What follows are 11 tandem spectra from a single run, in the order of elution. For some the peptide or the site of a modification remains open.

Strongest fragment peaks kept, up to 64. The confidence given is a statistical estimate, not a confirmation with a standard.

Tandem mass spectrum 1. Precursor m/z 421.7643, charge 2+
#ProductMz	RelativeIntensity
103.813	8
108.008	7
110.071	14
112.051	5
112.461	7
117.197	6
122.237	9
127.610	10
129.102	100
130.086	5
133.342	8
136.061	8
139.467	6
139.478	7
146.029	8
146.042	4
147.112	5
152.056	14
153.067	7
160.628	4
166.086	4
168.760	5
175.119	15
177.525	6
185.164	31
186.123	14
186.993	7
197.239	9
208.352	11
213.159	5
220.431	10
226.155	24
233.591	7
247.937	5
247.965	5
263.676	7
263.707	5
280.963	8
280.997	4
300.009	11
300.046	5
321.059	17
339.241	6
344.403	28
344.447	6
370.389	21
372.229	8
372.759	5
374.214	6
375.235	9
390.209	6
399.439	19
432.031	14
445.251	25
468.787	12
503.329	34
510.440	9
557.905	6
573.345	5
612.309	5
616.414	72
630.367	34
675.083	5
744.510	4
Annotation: 175.119 y1 | 374.214 y4 | 445.251 y5 | 573.345 y6 | 630.367 y7 | 372.229 y8^2 | 213.159 b2 | 226.155 b5-H2O^2 | 185.164 a2
Sequence: VLGKAGAAR
How sure: 0.99
Could also be: nothing close

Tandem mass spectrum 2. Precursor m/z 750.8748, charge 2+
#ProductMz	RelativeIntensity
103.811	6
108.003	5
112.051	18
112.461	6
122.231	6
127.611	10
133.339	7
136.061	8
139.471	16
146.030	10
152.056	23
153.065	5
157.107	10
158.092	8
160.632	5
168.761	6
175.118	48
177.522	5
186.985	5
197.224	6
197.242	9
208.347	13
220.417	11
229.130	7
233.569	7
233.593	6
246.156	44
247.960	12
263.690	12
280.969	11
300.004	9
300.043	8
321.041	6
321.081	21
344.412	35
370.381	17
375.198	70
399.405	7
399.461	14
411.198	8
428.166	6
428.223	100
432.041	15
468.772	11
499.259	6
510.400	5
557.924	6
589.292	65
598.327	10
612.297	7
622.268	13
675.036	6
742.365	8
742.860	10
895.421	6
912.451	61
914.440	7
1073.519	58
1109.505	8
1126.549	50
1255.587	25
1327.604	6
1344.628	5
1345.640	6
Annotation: 175.118 y1 | 246.156 y2 | 375.198 y3 | 1344.628 y12 | 1126.549 b10 | 1255.587 b11 | 157.107 y1-H2O | 158.092 y1-NH3 | 229.130 y2-NH3 | 428.223 y4-H2O | 1327.604 y12-NH3 | 1109.505 b10-NH3 | 742.365 precursor-NH3^2 | 742.860 precursor-NH3^2 M+1 | 1345.640 y12 M+1
Sequence: RIGDYSSLYAEAR
How sure: 0.90
Could also be: nothing close

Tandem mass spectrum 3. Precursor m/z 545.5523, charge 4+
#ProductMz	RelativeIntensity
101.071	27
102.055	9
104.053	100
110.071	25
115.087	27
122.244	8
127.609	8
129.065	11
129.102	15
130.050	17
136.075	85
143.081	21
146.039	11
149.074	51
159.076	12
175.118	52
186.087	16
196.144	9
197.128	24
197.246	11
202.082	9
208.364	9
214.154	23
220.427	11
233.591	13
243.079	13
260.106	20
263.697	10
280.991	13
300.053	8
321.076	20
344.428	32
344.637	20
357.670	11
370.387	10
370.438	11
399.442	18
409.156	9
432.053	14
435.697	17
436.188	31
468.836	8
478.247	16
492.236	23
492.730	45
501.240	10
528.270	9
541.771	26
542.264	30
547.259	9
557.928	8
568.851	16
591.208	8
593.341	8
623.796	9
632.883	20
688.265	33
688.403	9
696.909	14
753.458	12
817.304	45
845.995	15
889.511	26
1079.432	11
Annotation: 175.118 y1 | 568.851 y9^2 | 632.883 y10^2 | 696.909 y11^2 | 753.458 y12^2 | 845.995 y14^2 | 889.511 y15^2 | 593.341 y15^3 | 260.106 b2 | 688.403 y11-NH3^2 | 243.079 b2-NH3 | 101.071 immonium Q | 104.053 immonium M | 110.071 immonium H
Sequence: MQAASGQLQQSHLLKQVRR
How sure: 0.90
Could also be: nothing close

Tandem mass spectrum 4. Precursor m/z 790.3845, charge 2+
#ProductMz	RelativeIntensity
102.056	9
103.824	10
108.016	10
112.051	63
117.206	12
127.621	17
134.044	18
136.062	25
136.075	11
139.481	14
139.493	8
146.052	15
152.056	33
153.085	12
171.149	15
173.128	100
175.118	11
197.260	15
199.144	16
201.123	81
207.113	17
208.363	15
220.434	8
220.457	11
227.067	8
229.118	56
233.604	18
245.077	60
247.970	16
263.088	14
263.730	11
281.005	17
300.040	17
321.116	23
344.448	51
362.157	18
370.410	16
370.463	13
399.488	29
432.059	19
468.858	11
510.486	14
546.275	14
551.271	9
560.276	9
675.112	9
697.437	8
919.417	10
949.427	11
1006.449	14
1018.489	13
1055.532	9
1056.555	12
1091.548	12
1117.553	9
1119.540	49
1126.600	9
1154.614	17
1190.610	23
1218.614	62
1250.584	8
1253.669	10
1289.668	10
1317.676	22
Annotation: 134.044 y1 | 263.088 y2 | 362.157 y3 | 1250.584 y12 | 201.123 b2 | 949.427 b9 | 1006.449 b10 | 1119.540 b11 | 560.276 b11^2 | 1218.614 b12 | 1317.676 b13 | 245.077 y2-H2O | 551.271 b11-H2O^2 | 1154.614 b12-CH4SO | 173.128 a2 | 1091.548 a11 | 1190.610 a12 | 102.056 immonium E
Sequence: SIEGTARSM(+15.99)GLVVED
How sure: 0.99
Could also be: nothing close

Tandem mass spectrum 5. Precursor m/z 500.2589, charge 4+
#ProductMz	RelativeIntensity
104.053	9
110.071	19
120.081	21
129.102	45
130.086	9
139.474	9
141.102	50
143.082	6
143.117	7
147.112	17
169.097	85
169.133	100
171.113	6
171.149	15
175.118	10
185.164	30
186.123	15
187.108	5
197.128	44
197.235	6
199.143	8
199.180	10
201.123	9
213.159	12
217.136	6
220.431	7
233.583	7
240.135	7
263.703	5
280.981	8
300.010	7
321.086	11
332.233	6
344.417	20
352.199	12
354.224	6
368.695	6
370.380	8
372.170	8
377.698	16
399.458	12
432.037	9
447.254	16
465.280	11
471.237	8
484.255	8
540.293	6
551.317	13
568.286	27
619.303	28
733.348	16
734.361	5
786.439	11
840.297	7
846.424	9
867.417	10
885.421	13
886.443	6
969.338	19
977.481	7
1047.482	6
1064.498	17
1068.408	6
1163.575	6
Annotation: 147.112 y1 | 332.233 y3 | 447.254 y4 | 619.303 y6 | 733.348 y7 | 846.424 y8 | 977.481 y9 | 1064.498 y10 | 1163.575 y11 | 169.097 b2 | 129.102 y1-H2O | 130.086 y1-NH3 | 1047.482 y10-NH3 | 141.102 a2 | 471.237 internal VYAH | 568.286 internal PVYAH | 104.053 immonium M | 110.071 immonium H
Sequence: APVPVYAHVSMINGDDGKK
How sure: 0.99
Could also be: nothing close

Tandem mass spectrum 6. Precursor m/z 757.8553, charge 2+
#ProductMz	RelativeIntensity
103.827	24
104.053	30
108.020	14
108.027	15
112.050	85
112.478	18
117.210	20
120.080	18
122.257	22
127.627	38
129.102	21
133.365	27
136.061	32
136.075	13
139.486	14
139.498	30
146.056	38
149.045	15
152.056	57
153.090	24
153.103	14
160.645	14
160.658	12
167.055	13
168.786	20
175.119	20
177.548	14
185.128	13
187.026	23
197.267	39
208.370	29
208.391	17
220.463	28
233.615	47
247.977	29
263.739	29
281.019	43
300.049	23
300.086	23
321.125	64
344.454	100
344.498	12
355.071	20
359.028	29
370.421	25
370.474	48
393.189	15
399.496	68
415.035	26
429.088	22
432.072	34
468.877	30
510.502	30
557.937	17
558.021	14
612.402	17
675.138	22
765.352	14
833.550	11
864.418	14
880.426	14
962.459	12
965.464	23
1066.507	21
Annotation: 175.119 y1 | 393.189 y3 | 765.352 y7 | 864.418 y8 | 965.464 y9 | 1066.507 y10 | 153.103 b2-H2O | 104.053 immonium M
Sequence: LGMM(+15.99)TTVSGVEMSR
How sure: 0.75
Could also be: LGM(+15.99)MTTVSGVEMSR (prob. 0.15)

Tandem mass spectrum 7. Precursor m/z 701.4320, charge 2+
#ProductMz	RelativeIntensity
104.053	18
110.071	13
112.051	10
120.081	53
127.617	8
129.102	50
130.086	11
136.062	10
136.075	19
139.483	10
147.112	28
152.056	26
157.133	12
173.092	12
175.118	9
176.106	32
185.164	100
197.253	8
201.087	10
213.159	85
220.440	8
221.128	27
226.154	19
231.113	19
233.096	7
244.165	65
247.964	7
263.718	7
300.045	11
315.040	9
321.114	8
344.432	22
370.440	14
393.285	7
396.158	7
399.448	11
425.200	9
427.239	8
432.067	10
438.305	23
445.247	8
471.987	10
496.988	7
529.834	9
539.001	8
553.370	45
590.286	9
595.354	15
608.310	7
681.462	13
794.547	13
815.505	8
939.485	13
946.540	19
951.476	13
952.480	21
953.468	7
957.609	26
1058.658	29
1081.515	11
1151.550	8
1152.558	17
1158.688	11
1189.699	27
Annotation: 147.112 y1 | 244.165 y2 | 553.370 y5 | 681.462 y6 | 794.547 y7 | 957.609 y8 | 1058.658 y9 | 529.834 y9^2 | 1189.699 y10 | 595.354 y10^2 | 213.159 b2 | 445.247 b4 | 608.310 b5 | 946.540 b8 | 1158.688 b10 | 129.102 y1-H2O | 130.086 y1-NH3 | 226.154 y2-H2O | 438.305 y4-H2O | 427.239 b4-H2O | 185.164 a2 | 233.096 internal MT | 396.158 internal MTY | 104.053 immonium M | 136.075 immonium Y
Sequence: VLMTYLKPVLPK
How sure: 0.99
Could also be: nothing close

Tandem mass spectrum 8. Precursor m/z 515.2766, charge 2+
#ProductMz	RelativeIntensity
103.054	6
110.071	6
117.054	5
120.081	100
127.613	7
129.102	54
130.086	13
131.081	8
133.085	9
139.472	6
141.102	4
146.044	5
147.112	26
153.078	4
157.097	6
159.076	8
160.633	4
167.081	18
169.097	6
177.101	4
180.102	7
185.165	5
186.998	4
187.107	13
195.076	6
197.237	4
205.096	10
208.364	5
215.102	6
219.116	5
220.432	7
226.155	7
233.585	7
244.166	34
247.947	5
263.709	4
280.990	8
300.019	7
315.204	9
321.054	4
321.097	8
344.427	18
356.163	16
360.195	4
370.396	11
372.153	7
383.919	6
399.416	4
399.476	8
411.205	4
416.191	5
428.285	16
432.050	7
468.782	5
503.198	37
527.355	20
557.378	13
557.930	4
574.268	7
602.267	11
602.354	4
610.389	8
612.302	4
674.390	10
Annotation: 147.112 y1 | 244.166 y2 | 315.204 y3 | 428.285 y4 | 527.355 y5 | 674.390 y6 | 356.163 b3 | 503.198 b4 | 602.267 b5 | 129.102 y1-H2O | 130.086 y1-NH3 | 226.155 y2-H2O | 610.389 y6-CH4SO | 574.268 a5 | 360.195 internal IM(+15.99)V
Sequence: (-17.03)-QMIM(+15.99)VLAPK
How sure: 0.99
Could also be: nothing close

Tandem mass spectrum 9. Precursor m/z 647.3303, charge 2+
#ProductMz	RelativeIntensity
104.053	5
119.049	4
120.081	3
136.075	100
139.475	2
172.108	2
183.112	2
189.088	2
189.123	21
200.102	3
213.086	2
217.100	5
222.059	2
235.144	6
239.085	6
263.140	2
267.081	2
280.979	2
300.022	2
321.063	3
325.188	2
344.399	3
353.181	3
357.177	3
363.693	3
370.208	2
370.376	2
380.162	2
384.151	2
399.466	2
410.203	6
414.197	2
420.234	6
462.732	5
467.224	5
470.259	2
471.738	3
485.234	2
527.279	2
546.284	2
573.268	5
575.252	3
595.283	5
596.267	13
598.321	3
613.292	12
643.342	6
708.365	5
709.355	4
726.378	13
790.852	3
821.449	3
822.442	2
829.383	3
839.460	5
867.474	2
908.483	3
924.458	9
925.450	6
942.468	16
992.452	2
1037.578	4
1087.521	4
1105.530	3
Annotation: 189.123 y2 | 200.102 b2 | 370.208 b4 | 613.292 b7 | 726.378 b8 | 839.460 b9 | 942.468 b10 | 1105.530 b11 | 353.181 b4-NH3 | 410.203 b5-NH3 | 467.224 b6-NH3 | 595.283 b7-H2O | 596.267 b7-NH3 | 708.365 b8-H2O | 709.355 b8-NH3 | 821.449 b9-H2O | 925.450 b10-NH3 | 1087.521 b11-H2O | 172.108 a2 | 217.100 internal IC | 235.144 internal YV-CO | 239.085 internal CY-CO | 263.140 internal YV | 267.081 internal CY | 357.177 internal LGGE | 380.162 internal ICY | 136.075 immonium Y
Sequence: QAGLGGEIICYVA
How sure: 0.99
Could also be: nothing close

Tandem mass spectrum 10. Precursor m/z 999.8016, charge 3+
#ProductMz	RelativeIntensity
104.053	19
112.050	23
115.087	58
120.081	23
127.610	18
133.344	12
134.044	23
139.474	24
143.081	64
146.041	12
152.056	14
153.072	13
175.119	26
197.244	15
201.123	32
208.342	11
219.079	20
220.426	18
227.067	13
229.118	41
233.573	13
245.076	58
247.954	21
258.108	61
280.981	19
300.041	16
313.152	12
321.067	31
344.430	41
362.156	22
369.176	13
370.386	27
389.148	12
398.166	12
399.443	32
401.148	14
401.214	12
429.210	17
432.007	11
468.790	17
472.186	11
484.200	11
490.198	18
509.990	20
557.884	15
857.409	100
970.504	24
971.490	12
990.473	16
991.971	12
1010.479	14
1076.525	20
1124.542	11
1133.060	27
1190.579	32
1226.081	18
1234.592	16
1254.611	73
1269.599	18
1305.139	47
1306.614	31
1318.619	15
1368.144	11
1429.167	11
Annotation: 134.044 y1 | 362.156 y3 | 1076.525 y10 | 1234.592 y12 | 1133.060 y21^2 | 1190.579 y22^2 | 1226.081 y23^2 | 1254.611 y24^2 | 1305.139 y25^2 | 143.081 b2 | 258.108 b3 | 389.148 b4 | 490.198 b5 | 1318.619 b26^2 | 1368.144 b27^2 | 245.076 y2-H2O | 1124.542 y21-NH3^2 | 472.186 b5-H2O | 115.087 a2 | 201.123 internal SI | 219.079 internal SM | 229.118 internal DI | 104.053 immonium M
Sequence: AADMTGADIEAMTRSIEGTARSMGLVVED
How sure: 0.90
Could also be: nothing close

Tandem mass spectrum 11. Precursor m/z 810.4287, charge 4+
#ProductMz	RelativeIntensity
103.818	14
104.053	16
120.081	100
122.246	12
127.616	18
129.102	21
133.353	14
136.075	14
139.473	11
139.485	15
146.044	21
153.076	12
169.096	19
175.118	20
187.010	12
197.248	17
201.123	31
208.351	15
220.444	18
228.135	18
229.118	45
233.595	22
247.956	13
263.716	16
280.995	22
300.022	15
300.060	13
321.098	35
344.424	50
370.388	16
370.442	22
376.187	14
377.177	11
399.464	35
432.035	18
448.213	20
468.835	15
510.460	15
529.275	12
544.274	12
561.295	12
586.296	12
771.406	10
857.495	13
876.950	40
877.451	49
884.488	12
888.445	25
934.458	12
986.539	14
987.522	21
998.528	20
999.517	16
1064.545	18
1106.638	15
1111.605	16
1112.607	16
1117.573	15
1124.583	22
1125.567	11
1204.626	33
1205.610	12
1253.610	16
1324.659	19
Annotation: 175.118 y1 | 377.177 y3 | 448.213 y4 | 561.295 y5 | 888.445 y8 | 987.522 y9 | 1124.583 y10 | 1253.610 y11 | 1324.659 y12 | 876.950 y16^2 | 934.458 y17^2 | 1064.545 y19^2 | 229.118 b2 | 771.406 b8 | 884.488 b9 | 998.528 b10 | 1111.605 b11 | 544.274 y5-NH3 | 1117.573 b21-H2O^2 | 201.123 a2 | 376.187 internal FLD | 529.275 internal PGFIN | 120.081 immonium F | 877.451 y16^2 M+1 | 1112.607 b11 M+1
Sequence: VEIAGPGFINIFLDPAFLAEHVQQALASDR
How sure: 0.99
Could also be: nothing close

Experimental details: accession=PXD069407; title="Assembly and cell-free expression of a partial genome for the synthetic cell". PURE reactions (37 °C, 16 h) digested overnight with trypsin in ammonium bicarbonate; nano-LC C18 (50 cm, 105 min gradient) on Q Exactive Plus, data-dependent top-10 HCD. Recorded for this sample: material: cell-free expression reaction (PURE system); time: 16 h at 37 °C; extract: tryptic digest. Digestion enzyme: trypsin.